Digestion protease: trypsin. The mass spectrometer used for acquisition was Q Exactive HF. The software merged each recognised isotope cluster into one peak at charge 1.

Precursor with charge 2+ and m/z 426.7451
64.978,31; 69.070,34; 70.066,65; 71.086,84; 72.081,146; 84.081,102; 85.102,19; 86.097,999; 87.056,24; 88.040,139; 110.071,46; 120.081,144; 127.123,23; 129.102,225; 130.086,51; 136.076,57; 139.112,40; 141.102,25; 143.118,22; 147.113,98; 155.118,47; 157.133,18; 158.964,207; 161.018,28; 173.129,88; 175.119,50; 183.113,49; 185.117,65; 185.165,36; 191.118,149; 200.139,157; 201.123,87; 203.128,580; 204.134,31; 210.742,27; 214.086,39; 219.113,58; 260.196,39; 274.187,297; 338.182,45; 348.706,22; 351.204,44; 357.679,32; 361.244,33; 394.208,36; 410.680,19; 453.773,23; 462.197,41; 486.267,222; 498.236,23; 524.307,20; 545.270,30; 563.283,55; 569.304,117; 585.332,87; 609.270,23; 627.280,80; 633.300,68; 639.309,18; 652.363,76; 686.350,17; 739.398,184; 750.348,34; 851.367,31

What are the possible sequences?
1. ISGAYTIK 99%

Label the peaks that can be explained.
147.113 → y1
260.196 → y2
361.244 → y3
524.307 → y4
652.363 → y6
739.398 → y7
201.123 → b2
129.102 → y1-H2O
130.086 → y1-NH3
183.113 → b2-H2O
173.129 → a2
84.081 → K-NH3 immonium
86.097 → L/I immonium
136.076 → Y immonium

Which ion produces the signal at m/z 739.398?
That's y7 at m/z 739.398, in other words the last 7 residues (SGAYTIK), charge 1+.

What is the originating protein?
Large ribosomal subunit protein uL15 (rpl15p, A0A060HG71), residues 111 to 118.

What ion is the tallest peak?
For m/z 86.097, the assignment is L/I immonium: the immonium ion of leucine or isoleucine.